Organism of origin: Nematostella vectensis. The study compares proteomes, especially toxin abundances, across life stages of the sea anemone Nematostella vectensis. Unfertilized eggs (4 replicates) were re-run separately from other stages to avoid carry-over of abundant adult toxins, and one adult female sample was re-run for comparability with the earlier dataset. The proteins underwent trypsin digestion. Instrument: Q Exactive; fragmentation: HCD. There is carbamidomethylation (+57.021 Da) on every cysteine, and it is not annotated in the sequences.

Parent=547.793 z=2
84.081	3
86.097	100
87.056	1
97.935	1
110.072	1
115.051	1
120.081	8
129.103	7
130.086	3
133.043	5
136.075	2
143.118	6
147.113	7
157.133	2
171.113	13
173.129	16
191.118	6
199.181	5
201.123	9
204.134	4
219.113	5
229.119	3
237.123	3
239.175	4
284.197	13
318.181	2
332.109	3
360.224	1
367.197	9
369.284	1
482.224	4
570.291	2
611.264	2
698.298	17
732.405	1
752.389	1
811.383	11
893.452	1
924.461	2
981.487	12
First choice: IGLLSEDYGK
Match probability: 0.99
Modifications: none | Calculated mass: 1093.5655 Da | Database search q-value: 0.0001 | Protein: Spectrin beta chain (NEMVEDRAFT_v1g165235, A7S1C0) | Species: Nematostella vectensis | Stretches of unproven order: none
Fragment annotation:
* 84.081 = K-NH3 immonium
* 86.097 = L/I immonium
* 129.103 = y1-H2O+
* 130.086 = y1-NH3+
* 136.075 = Y immonium
* 143.118 = a2+
* 147.113 = y1+
* 171.113 = b2+
* 173.129 = int(LS-CO)
* 201.123 = int(LS)
* 204.134 = y2+
* 284.197 = b3+
* 332.109 = int(SED)
* 367.197 = y3+
* 482.224 = y4+
* 611.264 = y5+
* 698.298 = y6+
* 811.383 = y7+
* 924.461 = y8+
* 981.487 = y9+